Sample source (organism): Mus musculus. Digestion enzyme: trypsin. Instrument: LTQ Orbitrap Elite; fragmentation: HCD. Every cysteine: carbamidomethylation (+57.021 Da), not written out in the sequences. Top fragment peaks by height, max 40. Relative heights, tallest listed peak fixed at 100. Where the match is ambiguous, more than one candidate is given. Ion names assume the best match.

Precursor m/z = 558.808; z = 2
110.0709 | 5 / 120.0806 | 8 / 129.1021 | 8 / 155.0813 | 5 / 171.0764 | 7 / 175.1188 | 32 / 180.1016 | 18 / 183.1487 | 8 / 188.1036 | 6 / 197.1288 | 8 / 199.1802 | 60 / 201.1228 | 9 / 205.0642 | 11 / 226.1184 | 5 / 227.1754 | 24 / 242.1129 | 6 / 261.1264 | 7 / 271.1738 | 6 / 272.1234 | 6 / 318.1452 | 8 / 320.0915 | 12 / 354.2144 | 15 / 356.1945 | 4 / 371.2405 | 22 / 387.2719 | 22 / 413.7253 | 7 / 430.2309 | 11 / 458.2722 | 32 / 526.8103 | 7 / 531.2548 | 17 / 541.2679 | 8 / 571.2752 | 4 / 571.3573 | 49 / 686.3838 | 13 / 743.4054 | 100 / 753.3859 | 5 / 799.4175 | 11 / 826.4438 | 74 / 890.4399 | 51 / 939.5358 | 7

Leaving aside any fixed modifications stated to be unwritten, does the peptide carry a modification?
Yes, it carries oxidation on M3.

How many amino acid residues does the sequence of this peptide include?
10 residues.

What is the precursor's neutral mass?
It is 1115.601 Da, since (m/z − 1.00728) × 2 gives that value.

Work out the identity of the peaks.
743.4054 = y7+, 826.4438 = y8-CH4SO+, 199.1802 = a2+, 890.4399 = y8+, 571.3573 = y5+, 175.1188 = y1+, 458.2722 = y4+, 227.1754 = b2+, 371.2405 = y3+, 354.2144 = y3-NH3+, 686.3838 = y6+, 320.0915 = int. M(ox)GD, 205.0642 = int. M(ox)G, 201.1228 = int. LS, 197.1288 = int. PV, 261.1264 = int. LM(ox), 526.8103 = prec-CH4SO++

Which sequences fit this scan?
LLM(ox)GDLSPVR (99%)

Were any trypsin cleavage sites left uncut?
No.